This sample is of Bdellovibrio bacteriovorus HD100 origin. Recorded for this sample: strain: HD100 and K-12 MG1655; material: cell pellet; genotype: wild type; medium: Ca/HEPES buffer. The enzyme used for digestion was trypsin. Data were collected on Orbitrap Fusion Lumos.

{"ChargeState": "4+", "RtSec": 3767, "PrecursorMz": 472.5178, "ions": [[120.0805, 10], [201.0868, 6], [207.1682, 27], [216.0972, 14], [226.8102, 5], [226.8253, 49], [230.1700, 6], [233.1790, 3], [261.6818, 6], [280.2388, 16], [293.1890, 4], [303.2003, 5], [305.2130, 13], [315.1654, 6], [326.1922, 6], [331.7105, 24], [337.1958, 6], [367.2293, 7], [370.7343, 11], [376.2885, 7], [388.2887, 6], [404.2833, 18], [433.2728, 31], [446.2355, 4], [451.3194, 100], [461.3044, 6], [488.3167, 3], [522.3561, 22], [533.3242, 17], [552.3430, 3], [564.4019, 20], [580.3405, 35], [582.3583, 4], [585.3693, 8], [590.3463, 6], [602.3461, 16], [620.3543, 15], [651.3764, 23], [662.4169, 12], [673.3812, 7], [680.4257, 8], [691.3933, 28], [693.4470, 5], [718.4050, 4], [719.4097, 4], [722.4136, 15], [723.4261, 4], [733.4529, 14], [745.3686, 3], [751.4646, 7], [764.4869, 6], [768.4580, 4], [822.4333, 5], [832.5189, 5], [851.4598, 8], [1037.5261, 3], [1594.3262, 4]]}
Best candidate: [+304.2071]-VESAMSQVAGTAK[+304.2071]
Assignment confidence: 99%
Competing matches: none
Precursor error: -0.4 ppm
Bond coverage: 10 of 12
Source protein: Large ribosomal subunit protein uL11 (rplK, P62432)
Organism: Bdellovibrio bacteriovorus
Precursor neutral mass: 1886.042 Da
Explained peaks: 451.3194 -> y1 | 691.3933 -> b4 | 331.7105 -> y4-H2O++ | 522.3561 -> y2 | 404.2833 -> b1 | 533.3242 -> b2 | 602.3461 -> b3-H2O | 620.3543 -> b3 | 733.4529 -> y5-H2O | 216.0972 -> internal SQ | 305.2130 -> intact tag | 662.4169 -> y4-H2O | 680.4257 -> y4 | 751.4646 -> y5 | 376.2885 -> a1 | 367.2293 -> y5-H2O++ | 673.3812 -> b4-H2O | 261.6818 -> y2++ | 315.1654 -> internal SQV | 303.2003 -> y3-H2O++ | 832.5189 -> y6-H2O | 822.4333 -> b5 | 1037.5261 -> b7